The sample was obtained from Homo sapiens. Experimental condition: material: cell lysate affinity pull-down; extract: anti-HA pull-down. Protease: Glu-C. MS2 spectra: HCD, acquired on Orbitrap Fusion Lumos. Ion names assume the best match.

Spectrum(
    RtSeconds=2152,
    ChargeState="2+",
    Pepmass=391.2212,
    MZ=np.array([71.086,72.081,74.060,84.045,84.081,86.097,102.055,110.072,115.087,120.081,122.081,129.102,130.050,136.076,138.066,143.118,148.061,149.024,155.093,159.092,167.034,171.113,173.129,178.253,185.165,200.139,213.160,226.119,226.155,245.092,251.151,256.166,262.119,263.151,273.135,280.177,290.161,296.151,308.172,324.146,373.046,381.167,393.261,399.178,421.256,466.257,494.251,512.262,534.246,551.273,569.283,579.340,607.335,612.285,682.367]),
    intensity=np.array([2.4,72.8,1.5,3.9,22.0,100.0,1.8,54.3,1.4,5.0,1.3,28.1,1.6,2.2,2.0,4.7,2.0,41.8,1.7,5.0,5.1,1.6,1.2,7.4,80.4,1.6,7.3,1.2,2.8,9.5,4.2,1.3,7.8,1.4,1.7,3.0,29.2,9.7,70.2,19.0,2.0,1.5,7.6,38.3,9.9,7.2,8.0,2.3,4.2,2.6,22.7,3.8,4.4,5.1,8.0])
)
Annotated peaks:
- 86.097: imm(L/I)
- 185.165: a2
- 72.081: imm(V)
- 308.172: int GIH
- 110.072: imm(H)
- 399.178: y3
- 569.283: y5
- 324.146: int HW
- 421.256: int IGIH
- 296.151: int HW-CO
- 682.367: y6
- 494.251: y4-H2O
- 262.119: y2
- 213.160: b2
- 159.092: imm(W)
- 143.118: int IG-CO
- 251.151: int IH
- 512.262: y4
- 171.113: int IG
- 381.167: y3-H2O
Likeliest peptide: VIGIHWG
Estimated probability: 95%
Molecular formula: C38H56N10O8
Theoretical neutral mass: 780.4283 Da
Error: -0.5 ppm
Protein's organism: Staphylococcus aureus
Observed mass: 780.428 Da
Order taken from the database: W6-G7